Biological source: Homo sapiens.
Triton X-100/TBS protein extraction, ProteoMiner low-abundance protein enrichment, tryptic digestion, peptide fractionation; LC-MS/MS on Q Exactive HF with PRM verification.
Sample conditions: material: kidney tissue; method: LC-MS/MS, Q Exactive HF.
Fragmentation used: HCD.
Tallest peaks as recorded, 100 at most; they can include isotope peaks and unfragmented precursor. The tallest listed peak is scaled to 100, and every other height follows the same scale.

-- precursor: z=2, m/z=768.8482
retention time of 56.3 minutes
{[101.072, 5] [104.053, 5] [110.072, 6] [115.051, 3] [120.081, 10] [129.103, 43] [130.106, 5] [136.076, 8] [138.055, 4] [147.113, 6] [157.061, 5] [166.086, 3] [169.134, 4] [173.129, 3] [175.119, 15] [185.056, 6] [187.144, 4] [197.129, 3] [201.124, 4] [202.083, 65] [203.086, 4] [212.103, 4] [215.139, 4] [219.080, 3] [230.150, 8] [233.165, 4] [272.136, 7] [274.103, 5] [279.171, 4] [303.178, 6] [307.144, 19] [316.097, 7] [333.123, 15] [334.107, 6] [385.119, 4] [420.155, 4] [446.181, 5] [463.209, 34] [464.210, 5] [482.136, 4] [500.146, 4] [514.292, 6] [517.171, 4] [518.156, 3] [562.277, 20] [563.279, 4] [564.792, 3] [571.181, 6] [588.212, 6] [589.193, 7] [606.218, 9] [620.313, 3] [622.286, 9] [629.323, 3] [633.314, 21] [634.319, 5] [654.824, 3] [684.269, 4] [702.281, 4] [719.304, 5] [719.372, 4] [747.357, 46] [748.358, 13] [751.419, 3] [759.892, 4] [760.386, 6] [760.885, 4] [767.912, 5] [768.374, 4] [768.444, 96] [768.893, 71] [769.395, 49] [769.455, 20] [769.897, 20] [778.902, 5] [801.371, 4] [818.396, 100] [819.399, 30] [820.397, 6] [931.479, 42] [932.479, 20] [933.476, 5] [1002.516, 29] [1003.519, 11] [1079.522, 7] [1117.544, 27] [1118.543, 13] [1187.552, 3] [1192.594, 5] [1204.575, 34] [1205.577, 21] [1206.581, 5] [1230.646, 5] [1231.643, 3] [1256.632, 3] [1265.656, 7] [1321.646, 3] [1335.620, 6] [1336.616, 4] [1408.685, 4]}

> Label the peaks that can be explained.
101.07 Q immonium, 104.05 M immonium, 175.12 y1, 185.06 b2-17, 202.08 b2, 203.09 b2 iso1, 219.08 internal MS, 274.10 internal SDA, 303.18 y2, 316.10 b3-17, 333.12 b3, 334.11 internal MSD, 420.16 b4, 446.18 y3-17, 463.21 y3, 464.21 y3 iso1, 517.17 b5-18, 518.16 b5-17, 562.28 y4, 563.28 y4 iso1, 588.21 b6-18, 589.19 b6-17, 606.22 b6, 633.31 y5, 634.32 y5 iso1, 702.28 b7-17, 719.30 b7, 747.36 y6, 748.36 y6 iso1, 801.37 y7-17, 818.40 y7, 819.40 y7 iso1, 820.40 y7 iso2, 931.48 y8, 932.48 y8 iso1, 933.48 y8 iso2, 1002.52 y9, 1003.52 y9 iso1, 1117.54 y10, 1118.54 y10 iso1, 1187.55 y11-17, 1204.58 y11, 1205.58 y11 iso1, 1206.58 y11 iso2, 1335.62 y12, 1336.62 y12 iso1

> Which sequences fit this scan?
SNMSDALANAVC(+57.02)QR
Estimated confidence: secure

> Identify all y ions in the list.
y1, y2, y3, y4, y5, y6, y7, y8, y9, y10, y11 and y12.

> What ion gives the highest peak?
The signal at m/z 818.396 is annotated y7: the last 7 residues (ANAVCQR), charge 1+.

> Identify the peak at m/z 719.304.
Peak at m/z 719.304, assigned b7: the first 7 residues (SNMSDAL), charge 1+.

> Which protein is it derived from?
LIM and senescent cell antigen-like-containing domain protein 2 (LIMS2, Q7Z4I7), residues 4 to 17.